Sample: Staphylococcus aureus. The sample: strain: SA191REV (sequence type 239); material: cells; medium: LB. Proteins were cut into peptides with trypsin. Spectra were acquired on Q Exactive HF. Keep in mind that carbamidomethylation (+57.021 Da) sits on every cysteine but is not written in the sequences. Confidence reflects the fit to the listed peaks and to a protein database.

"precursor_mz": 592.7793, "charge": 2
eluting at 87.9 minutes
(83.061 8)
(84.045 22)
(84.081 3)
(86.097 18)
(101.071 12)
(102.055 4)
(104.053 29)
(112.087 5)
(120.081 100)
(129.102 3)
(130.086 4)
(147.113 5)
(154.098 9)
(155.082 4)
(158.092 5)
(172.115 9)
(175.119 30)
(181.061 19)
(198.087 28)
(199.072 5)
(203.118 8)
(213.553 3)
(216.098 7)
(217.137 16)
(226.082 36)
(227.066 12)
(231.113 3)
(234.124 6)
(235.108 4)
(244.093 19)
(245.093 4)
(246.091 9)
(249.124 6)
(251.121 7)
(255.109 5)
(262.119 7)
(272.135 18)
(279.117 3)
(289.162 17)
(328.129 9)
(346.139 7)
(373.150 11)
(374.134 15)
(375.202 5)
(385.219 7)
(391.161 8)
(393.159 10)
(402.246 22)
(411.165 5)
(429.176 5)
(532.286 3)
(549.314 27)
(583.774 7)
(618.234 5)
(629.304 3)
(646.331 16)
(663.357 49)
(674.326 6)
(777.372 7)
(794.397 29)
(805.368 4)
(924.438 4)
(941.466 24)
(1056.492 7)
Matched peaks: 84.045 immonium Q-NH3, 86.097 immonium L/I, 101.071 a1, 104.053 immonium M, 112.087 immonium R-NH3, 120.081 immonium F, 158.092 y1-NH3, 175.119 y1, 216.098 a2, 226.082 b2-H2O, 227.066 b2-NH3, 234.124 NF-CO internal, 244.093 b2, 246.091 MN internal, 251.121 FM-CO internal, 262.119 NF internal, 272.135 y2-NH3, 279.117 FM internal, 289.162 y2, 373.150 b3-H2O, 374.134 b3-NH3, 375.202 NFL internal, 385.219 y3-NH3, 391.161 b3, 393.159 FMN internal, 402.246 y3, 532.286 y4-NH3, 549.314 y4, 583.774 parent-H2O++, 618.234 b5-H2O, 646.331 y5-NH3, 663.357 y5, 777.372 y6-NH3, 794.397 y6, 924.438 y7-NH3, 941.466 y7, 1056.492 y8
Shortlist:
* QDFMNFLNR	0.99
PTMs: none; Calculated monoisotopic mass: 1183.5444 Da; Error: -0.3 ppm; Explained intensity: 77%